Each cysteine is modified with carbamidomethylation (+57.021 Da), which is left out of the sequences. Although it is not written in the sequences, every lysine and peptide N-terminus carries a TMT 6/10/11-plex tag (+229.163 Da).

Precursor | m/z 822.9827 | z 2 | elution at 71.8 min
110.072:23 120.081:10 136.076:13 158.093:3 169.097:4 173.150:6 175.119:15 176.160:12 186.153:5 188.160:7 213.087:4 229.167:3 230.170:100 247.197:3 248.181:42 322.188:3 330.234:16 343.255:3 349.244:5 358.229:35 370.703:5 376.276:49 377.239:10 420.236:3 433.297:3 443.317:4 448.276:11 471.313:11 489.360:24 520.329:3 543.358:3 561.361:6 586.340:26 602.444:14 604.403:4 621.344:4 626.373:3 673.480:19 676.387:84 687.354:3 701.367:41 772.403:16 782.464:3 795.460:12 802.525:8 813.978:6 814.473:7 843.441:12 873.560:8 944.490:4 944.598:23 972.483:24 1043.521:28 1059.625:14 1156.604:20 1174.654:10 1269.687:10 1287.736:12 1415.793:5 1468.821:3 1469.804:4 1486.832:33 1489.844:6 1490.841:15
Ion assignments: 376.276 -> y1, 489.360 -> y2, 602.444 -> y3, 673.480 -> y4, 802.525 -> y5, 873.560 -> y6, 944.598 -> y7, 1059.625 -> y8, 1174.654 -> y9, 1287.736 -> y10, 358.229 -> b1, 471.313 -> b2, 586.340 -> b3, 701.367 -> b4, 772.403 -> b5, 843.441 -> b6, 972.483 -> b7, 1043.521 -> b8, 1156.604 -> b9, 1269.687 -> b10, 330.234 -> a1, 443.317 -> a2, 944.490 -> a7, 813.978 -> precursor-18(2+), 814.473 -> precursor-17(2+), 230.170 -> cleaved tag
Proposed sequence: QLDDAAEALLK - confident
Modifications: only the fixed ones
Calculated mass: 1643.9500 Da
Error: +0.5 ppm
Bond coverage: 10 of 10
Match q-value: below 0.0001
Observed mass: 1643.951 Da

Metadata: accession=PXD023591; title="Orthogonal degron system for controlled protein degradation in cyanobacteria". Organism: Synechococcus elongatus PCC 7942 = FACHB-805. Conditions of this sample: strain: PCC 7942; method: TMT labelling, nanoLC-MS/MS Q Exactive HF-X, HCD DDA; mixed conditions: uninduced, 2 h induced, 4 h induced degron system (3 replicates each). For digestion, trypsin was used.